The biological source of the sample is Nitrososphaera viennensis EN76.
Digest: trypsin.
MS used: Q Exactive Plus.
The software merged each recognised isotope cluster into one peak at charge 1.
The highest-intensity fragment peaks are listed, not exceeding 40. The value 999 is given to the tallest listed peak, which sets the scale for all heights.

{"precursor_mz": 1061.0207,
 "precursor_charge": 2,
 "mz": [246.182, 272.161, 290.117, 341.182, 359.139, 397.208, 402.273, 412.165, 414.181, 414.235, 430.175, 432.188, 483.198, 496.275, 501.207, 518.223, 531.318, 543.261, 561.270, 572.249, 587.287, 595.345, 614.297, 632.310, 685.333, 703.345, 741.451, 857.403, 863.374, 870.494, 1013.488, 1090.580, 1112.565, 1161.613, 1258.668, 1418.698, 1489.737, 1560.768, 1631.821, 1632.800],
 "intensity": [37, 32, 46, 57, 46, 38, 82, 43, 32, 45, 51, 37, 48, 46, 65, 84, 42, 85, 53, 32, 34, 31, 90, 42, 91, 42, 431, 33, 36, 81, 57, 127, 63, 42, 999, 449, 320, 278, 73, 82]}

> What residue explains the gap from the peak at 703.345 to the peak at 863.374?
That is a gap of 160.029, so it matches cysteine (C) with carbamidomethylation (residue mass 160.031).

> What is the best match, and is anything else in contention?
TGISMAAAC(cam)PAGYEPLEGVVK
Estimated probability: 99%

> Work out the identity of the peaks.
246.18 → y2
272.16 → b3
290.12 → int. SMA
341.18 → b4-H2O
397.21 → int. PLEG
402.27 → y4
496.28 → int. PLEGV
518.22 → int. PAGYE
531.32 → y5
543.26 → b6-H2O
561.27 → b6
595.35 → int. PLEGVV
614.30 → b7-H2O
632.31 → b7
685.33 → b8-H2O
703.35 → b8
741.45 → y7
863.37 → b9
870.49 → y8
1090.58 → y10
1161.61 → y11
1258.67 → y12
1418.70 → y13
1489.74 → y14
1560.77 → y15
1631.82 → y16

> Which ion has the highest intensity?
The annotation at m/z 1258.668 is y12, which stands for the last 12 residues (PAGYEPLEGVVK), charge 1+.

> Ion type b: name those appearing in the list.
b3, b6, b7, b8 and b9.

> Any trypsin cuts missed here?
The peptide contains none.

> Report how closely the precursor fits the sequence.
m/z (calc) = 1061.0214; error = -0.6 ppm.